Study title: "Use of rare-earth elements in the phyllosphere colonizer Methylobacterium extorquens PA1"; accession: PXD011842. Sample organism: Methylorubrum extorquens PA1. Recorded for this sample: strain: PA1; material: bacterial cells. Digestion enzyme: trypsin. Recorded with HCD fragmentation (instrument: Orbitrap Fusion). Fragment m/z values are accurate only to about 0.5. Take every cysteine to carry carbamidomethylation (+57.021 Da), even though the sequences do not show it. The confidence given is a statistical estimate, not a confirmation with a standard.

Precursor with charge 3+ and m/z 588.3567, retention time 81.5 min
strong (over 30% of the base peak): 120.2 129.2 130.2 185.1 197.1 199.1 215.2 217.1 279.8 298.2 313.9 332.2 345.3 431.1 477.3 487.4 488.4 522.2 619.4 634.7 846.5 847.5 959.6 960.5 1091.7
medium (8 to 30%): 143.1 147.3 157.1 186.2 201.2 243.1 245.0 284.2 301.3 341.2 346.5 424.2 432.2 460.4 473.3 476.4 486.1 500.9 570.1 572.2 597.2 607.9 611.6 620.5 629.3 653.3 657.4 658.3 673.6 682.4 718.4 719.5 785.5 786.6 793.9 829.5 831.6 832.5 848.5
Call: VALIVPLSGQGAAVGAALR 90%
Mass error: +1.0 ppm; Intensity explained: 16%; Bonds covered: 6 of 18; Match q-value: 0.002; Measured neutral mass: 1762.048 Da; Stretches of unproven order: V1-L3, I4-V5, P6-S8, G9-Q10, G11-A12, A13-V14, G15-R19
Explained peaks: 487.4: y5 | 657.4: y7 | 785.5: y9 | 486.1: y11++ | 634.7: y14++ | 284.2: b3 | 157.1: y1-H2O | 341.2: y3-H2O | 143.1: a2